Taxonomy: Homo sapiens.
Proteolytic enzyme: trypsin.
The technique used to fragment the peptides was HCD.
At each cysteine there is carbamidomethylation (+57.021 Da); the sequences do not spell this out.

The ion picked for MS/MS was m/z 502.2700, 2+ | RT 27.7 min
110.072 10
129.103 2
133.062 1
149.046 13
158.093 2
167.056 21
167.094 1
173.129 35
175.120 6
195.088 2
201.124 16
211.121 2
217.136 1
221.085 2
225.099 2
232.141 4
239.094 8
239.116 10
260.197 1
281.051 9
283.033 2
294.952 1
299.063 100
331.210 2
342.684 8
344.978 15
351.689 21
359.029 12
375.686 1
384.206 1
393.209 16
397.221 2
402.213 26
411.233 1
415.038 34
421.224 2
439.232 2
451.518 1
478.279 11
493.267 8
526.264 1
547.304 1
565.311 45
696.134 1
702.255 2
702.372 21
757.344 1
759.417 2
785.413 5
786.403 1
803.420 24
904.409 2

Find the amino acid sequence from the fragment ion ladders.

For precursor m/z 502.2700 and charge 2+: neutral mass 1002.525 Da.

Starting from water plus a proton (19.018), the y series reads from the C-terminus:
y1 175.120: +156.102 = R
y2 232.141: +57.021 = G
y3 331.210: +99.069 = V
y4 478.279: +147.069 = F
y5 565.311: +87.032 = S
y6 702.372: +137.061 = H
y7 803.420: +101.048 = T
Whole peptide (MH+) minus the last y ion: 200.11 = a gap that may be L/I + S, or T + V (this step gives no order)

b series, read from the N-terminus, starting from a proton (1.007):
b2 201.124: +200.117 = a gap that may be L/I + S, or T + V (this step gives no order)
b4 439.232: +238.108 = a gap that may be H + T (this step gives no order)
b5 526.264: +87.032 = S

So far the sequence reads [200.117 Da]THSFVGR, with masses in place of the unread parts.

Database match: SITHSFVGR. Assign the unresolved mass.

- SI: calculated 200.116, observed 200.117
The peptide's calculated mass is 1002.525 Da.

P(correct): 0.99
Fragment annotation: Imm-H (110.072), y1-17 (158.093), a2 (173.129), y1 (175.120), b2 (201.124), internal-TH-28 (211.121), internal-HS (225.099), y2 (232.141), internal-TH (239.116), y3 (331.210), y6-18^2 (342.684), y6^2 (351.689), y7-18^2 (393.209), y7^2 (402.213), b4-18 (421.224), b4 (439.232), y4 (478.279), precursor-18^2 (493.267), b5 (526.264), y5-18 (547.304), y5 (565.311), y6 (702.372), y7-18 (785.413), y7 (803.420)